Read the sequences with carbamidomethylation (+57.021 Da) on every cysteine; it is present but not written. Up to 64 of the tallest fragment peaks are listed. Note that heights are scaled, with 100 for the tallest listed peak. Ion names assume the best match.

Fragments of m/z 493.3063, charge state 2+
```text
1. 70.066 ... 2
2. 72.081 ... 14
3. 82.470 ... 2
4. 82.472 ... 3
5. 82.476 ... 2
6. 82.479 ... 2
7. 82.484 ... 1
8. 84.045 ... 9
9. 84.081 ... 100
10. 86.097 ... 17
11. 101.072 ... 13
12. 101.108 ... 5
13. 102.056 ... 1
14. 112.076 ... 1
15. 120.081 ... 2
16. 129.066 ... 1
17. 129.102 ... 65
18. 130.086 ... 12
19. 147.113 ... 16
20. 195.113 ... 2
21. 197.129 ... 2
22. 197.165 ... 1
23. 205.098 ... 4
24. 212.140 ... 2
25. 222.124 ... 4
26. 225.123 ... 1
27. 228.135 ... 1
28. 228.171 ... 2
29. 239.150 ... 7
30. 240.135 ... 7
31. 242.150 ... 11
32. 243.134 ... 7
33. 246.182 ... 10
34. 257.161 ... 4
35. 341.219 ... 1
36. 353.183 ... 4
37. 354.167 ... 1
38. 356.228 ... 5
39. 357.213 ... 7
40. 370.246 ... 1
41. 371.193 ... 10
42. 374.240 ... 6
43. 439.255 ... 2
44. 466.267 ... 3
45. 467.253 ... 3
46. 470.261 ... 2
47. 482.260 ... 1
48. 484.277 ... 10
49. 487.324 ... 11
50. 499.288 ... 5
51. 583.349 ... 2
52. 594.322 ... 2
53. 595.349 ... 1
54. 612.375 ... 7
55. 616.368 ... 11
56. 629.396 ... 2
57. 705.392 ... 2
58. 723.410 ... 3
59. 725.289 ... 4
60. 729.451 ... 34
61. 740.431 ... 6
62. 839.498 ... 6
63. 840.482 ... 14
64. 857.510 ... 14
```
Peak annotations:
72.081,immonium V
84.045,immonium E-18
84.081,immonium K-17
86.097,immonium L/I
101.072,immonium Q
101.108,a(1)
102.056,immonium E
129.102,y(1)-18
130.086,y(1)-17
147.113,y(1)
225.123,int. LE-18
228.135,int. QV
228.171,y(2)-18
239.150,b(2)-18
240.135,b(2)-17
242.150,int. QL
243.134,int. LE
246.182,y(2)
257.161,b(2)
341.219,int. IQV
353.183,int. QLE-18
356.228,y(6)-18^2
357.213,y(3)-17
370.246,b(3)
371.193,int. QLE
374.240,y(3)
470.261,int. EIQV
482.260,b(4)-17
484.277,int. QLEI
487.324,y(4)
499.288,b(4)
595.349,b(5)-17
612.375,b(5)
616.368,y(5)
723.410,b(6)-17
729.451,y(6)
740.431,b(6)
839.498,b(7)
840.482,y(7)-17
857.510,y(7)
ID: KQLEIQVK (0.99)
Monoisotopic mass: 984.5968 Da | Precursor error: +1.3 ppm | Bonds covered: 7 of 7 | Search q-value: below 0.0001 | Order not fixed by the main ion series: none

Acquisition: Sample source (organism): Schistosoma mansoni. Sample conditions: material: esophageal fragment; time: adult, 45 days after mouse infection. The peptides result from digestion with trypsin.